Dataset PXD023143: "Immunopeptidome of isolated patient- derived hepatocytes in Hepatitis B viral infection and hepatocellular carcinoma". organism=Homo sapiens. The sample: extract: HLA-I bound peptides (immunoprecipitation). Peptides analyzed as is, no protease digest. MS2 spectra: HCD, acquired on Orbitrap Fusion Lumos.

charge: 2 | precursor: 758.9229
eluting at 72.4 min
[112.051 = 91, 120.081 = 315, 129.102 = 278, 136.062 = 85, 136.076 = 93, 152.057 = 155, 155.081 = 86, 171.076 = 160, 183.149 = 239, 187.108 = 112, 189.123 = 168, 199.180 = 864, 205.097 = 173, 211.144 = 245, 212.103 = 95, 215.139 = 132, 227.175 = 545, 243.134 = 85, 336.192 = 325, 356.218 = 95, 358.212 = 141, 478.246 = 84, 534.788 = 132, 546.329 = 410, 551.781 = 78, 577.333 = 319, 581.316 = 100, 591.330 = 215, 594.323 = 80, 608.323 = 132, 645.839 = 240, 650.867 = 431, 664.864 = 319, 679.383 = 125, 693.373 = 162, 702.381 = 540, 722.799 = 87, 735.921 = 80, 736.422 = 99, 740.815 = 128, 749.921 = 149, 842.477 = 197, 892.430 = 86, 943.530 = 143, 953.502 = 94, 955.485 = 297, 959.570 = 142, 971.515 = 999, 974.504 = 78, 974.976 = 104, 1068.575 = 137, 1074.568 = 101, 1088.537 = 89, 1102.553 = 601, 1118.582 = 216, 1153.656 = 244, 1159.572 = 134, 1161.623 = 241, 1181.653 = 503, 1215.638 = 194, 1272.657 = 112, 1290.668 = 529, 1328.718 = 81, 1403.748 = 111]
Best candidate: ILESDRKEPLFGI (0.99)
Molecular formula: C69H113N17O21; Monoisotopic mass: 1515.8297 Da; Precursor error: +1.0 ppm; Intensity explained: 65%; Backbone bonds with an ion: 10 of 12; Species: Homo sapiens; Precursor neutral mass: 1515.831 Da
Assigned peaks: b8 971.515 | a2 199.180 | b2 227.175 | y12^2+ 702.381 | y11 1290.668 | b10 1181.653 | y5 546.329 | y3 336.192 | b11^2+ 664.864 | immonium F 120.081 | internal-PL 211.144 | a10 1153.656 | y10 1161.623 | y11^2+ 645.839 | internal-PL-28 183.149 | b10^2+ 591.330 | b7 842.477 | internal-FG 205.097 | y2 189.123 | b12^2+ 693.373 | p-18^2+ 749.921 | y8 959.570 | internal-PLF 358.212 | b9 1068.575 | b9^2+ 534.788 | internal-LE-28 215.139 | y11-18 1272.657 | y12 1403.748 | y10^2+ 581.316 | b3 356.218 | b8-18 953.502 | internal-LE 243.134 | b11 1328.718